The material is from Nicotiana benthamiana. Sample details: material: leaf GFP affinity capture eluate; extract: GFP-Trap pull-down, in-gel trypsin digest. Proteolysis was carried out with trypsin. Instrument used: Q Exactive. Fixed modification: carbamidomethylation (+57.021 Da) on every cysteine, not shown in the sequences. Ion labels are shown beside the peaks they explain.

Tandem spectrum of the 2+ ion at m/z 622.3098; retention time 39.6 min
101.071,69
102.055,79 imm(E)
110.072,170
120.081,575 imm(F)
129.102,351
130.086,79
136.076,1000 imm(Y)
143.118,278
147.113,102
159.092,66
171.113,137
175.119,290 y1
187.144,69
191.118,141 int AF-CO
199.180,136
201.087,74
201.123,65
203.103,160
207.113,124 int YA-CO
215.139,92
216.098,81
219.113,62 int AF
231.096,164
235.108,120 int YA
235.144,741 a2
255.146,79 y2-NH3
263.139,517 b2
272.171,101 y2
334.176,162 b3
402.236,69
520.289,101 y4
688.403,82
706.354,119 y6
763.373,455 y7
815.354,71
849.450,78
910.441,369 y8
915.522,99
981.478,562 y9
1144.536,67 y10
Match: VYAFGGEFTPR
Confidence in the match: 0.99
Mods: none
Explained intensity: 69%
Bond coverage: 8 of 10
Neutral mass: 1242.605 Da
Residues the ladder does not order: G6-E7, F8-T9